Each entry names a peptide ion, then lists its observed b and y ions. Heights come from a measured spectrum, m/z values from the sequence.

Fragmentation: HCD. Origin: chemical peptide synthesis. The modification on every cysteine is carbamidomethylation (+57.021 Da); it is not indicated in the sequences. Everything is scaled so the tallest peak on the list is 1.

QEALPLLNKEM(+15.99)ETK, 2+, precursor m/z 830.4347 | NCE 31
147.113   0.040 (y1+)
248.160   0.100 (y2+)
258.108   0.310 (b2+)
329.146   0.730 (b3+)
442.230   0.170 (b4+)
524.238   0.050 (y4+)
539.282   0.020 (b5+)
561.297   0.010 (y9++)
609.824   0.350 (y10++)
652.366   0.020 (b6+)
653.281   0.050 (y5+)
666.366   0.070 (y11++)
701.884   0.070 (y12++)
766.405   0.030 (y13++)
781.376   0.050 (y6+)
895.419   0.140 (y7+)
1008.503   0.140 (y8+)
1121.587   0.060 (y9+)
1136.631   0.040 (b10+)
1218.640   1.000 (y10+)
1331.724   0.070 (y11+)
1402.761   0.070 (y12+)

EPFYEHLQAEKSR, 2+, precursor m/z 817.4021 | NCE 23
175.119   0.060 (y1+)
227.103   0.030 (b2+)
262.151   0.100 (y2+)
374.171   0.030 (b3+)
390.246   0.130 (y3+)
484.767   0.100 (y8++)
519.289   0.060 (y4+)
537.234   0.060 (b4+)
549.289   0.050 (y9++)
590.326   0.120 (y5+)
630.820   0.190 (y10++)
666.277   0.090 (b5+)
704.354   0.550 (y11++)
718.384   0.230 (y6+)
752.881   1.000 (y12++)
803.336   0.080 (b6+)
831.468   0.220 (y7+)
916.420   0.090 (b7+)
968.527   0.300 (y8+)
1044.479   0.040 (b8+)
1097.570   0.180 (y9+)
1115.516   0.030 (b9+)
1244.558   0.050 (b10+)
1260.633   0.110 (y10+)
1407.702   0.030 (y11+)

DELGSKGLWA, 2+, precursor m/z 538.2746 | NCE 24
245.077   1.000 (b2+)
276.134   0.240 (y2+)
358.161   0.210 (b3+)
415.182   0.040 (b4+)
416.240   0.160 (y8++)
493.751   0.190 (b9++)
502.214   0.020 (b5+)
574.335   0.030 (y5+)
661.367   0.080 (y6+)
687.331   0.010 (b7+)
718.388   0.630 (y7+)
800.415   0.380 (b8+)
831.472   0.440 (y8+)
986.494   0.050 (b9+)

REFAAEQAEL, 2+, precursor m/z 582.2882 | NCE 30
132.102   0.330 (y1+)
261.145   0.120 (y2+)
286.151   0.030 (b2+)
288.150   0.090 (b5++)
332.182   0.080 (y3+)
352.672   0.530 (b6++)
416.701   0.500 (b7++)
433.219   0.080 (b3+)
452.220   0.400 (b8++)
460.240   0.040 (y4+)
504.257   0.280 (b4+)
516.741   0.020 (b9++)
575.294   0.770 (b5+)
704.336   0.840 (b6+)
832.395   1.000 (b7+)
903.432   0.980 (b8+)
1032.474   0.460 (b9+)

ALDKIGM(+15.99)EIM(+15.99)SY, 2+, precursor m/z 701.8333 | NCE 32
182.081   0.750 (y1+)
185.128   0.500 (b2+)
269.113   1.000 (y2+)
300.155   0.200 (b3+)
373.199   0.020 (b7++)
416.149   0.610 (y3+)
428.250   0.250 (b4+)
437.721   0.160 (b8++)
494.263   0.030 (b9++)
529.233   0.080 (y4+)
541.334   0.630 (b5+)
567.780   0.050 (b10++)
598.356   0.190 (b6+)
745.391   0.210 (b7+)
862.332   0.050 (y7+)
874.434   0.870 (b8+)
987.518   0.490 (b9+)
1103.511   0.060 (y9+)
1134.553   0.130 (b10+)
1218.538   0.160 (y10+)
1221.585   0.020 (b11+)

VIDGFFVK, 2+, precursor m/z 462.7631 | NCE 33
147.113   0.140 (y1+)
213.160   0.110 (b2+)
246.181   0.190 (y2+)
393.250   0.150 (y3+)
540.318   0.030 (y4+)
597.340   0.150 (y5+)
679.345   0.010 (b6+)
712.366   1.000 (y6+)
825.451   0.180 (y7+)

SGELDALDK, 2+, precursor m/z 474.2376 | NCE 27
145.061   0.560 (b2+)
147.113   0.090 (y1+)
262.140   0.280 (y2+)
274.103   0.560 (b3+)
281.148   0.010 (y5++)
337.690   0.020 (y6++)
375.224   0.150 (y3+)
387.187   0.060 (b4+)
402.211   0.020 (y7++)
430.722   0.030 (y8++)
446.261   0.270 (y4+)
502.214   0.020 (b5+)
561.288   0.760 (y5+)
573.251   0.020 (b6+)
674.372   1.000 (y6+)
803.415   0.420 (y7+)
860.436   0.290 (y8+)